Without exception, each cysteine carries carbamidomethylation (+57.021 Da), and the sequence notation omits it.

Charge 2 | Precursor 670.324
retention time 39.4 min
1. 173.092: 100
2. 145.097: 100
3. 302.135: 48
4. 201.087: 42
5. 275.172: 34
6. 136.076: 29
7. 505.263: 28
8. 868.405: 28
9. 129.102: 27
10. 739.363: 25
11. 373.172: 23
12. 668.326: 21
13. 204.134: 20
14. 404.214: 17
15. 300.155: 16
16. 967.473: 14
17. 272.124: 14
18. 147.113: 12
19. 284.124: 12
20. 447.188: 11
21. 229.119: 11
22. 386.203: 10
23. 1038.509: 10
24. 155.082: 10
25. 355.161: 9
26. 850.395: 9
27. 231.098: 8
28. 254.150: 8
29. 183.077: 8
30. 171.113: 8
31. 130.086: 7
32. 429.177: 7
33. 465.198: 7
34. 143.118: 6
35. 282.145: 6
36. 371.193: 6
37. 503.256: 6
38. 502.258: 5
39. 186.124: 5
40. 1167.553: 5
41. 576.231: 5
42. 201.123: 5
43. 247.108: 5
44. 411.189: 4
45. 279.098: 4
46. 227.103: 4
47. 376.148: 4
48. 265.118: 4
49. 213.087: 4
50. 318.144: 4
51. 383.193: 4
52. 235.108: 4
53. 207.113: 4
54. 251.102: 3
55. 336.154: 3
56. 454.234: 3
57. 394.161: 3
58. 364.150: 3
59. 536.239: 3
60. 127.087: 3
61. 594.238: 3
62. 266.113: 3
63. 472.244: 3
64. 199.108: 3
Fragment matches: 129.10 is y1-H2O, 130.09 is y1-NH3, 136.08 is Y immonium, 143.12 is int AV-CO, 145.10 is a2, 147.11 is y1, 155.08 is b2-H2O, 171.11 is int AV, 173.09 is b2, 183.08 is int AE-H2O, 186.12 is y2-H2O, 201.09 is int AE, 201.12 is int VE-CO, 204.13 is y2, 207.11 is int AY-CO, 213.09 is int TE-H2O, 229.12 is int VE, 231.10 is int TE, 235.11 is int AY, 247.11 is int YT-H2O, 265.12 is int YT, 272.12 is int AEA, 275.17 is y3, 282.15 is int EAV-H2O, 284.12 is b3-H2O, 300.16 is int EAV, 302.14 is b3, 318.14 is int AYT-H2O, 336.15 is int AYT, 355.16 is b4-H2O, 364.15 is int EAY, 371.19 is int AEAV, 373.17 is b4, 376.15 is int YTE-H2O, 386.20 is y4-H2O, 394.16 is int YTE, 404.21 is y4, 454.23 is b5-H2O, 465.20 is int EAYT, 472.24 is b5, 505.26 is y5, 668.33 is y6, 739.36 is y7, 850.40 is y8-H2O, 868.41 is y8, 967.47 is y9, 1038.51 is y10, 1167.55 is y11
Proposed sequence: TAEAVEAYTEAGK
Estimated confidence: high
Modified residues: none
Explained intensity: 91%
Bonds covered: 11 of 12
Protein: TPR domain protein (TDE_1687, Q73M24)
Location: 405-417
Species: Treponema denticola

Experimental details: Taxon: Treponema denticola ATCC 35405. The peptides come from proteins digested with trypsin. Setup: Q Exactive, HCD.